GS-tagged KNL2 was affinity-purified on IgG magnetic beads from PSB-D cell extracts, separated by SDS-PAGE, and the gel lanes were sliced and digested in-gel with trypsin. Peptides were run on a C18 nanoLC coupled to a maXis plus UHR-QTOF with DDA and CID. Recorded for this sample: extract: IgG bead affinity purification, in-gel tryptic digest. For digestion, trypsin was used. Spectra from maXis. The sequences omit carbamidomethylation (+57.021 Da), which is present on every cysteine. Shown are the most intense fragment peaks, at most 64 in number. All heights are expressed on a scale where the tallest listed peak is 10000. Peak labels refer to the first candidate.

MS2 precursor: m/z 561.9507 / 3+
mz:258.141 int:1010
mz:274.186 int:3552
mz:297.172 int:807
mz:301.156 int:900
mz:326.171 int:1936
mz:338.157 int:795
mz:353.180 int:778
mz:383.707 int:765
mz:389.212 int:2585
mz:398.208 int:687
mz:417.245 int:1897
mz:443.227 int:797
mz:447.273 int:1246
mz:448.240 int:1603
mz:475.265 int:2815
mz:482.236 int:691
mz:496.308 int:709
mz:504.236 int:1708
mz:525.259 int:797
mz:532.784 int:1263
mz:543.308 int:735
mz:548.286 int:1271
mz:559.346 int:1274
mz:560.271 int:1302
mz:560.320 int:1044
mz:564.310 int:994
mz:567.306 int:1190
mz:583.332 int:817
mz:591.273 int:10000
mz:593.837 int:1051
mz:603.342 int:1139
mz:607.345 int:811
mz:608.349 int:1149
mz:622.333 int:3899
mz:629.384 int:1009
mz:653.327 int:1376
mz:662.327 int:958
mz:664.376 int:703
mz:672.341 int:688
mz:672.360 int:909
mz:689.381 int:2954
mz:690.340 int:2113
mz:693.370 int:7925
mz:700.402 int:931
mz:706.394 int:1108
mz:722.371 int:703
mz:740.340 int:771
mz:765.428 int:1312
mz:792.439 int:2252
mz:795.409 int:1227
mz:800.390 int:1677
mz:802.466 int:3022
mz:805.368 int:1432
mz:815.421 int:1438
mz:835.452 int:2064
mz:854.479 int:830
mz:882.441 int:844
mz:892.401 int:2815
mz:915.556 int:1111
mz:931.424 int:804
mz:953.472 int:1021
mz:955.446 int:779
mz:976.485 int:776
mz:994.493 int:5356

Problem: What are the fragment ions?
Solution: 274.186 y2; 389.212 y3; 447.273 a4; 475.265 b4; 504.236 y4; 591.273 y5; 622.333 b5; 690.340 y6; 693.370 b6; 792.439 b7; 805.368 y7; 892.401 y8; 976.485 b9-H2O; 994.493 b9

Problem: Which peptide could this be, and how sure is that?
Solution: (pyro)-QLLHFAVSDVSDDVR
Est. probability: 99%

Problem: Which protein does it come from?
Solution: 26S proteasome non-ATPase regulatory subunit 1 homolog A (RPN2A, O48844), residues 611 to 625 (other genes whose proteins hold it: 5).

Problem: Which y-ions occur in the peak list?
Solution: y2, y3, y4, y5, y6, y7 and y8.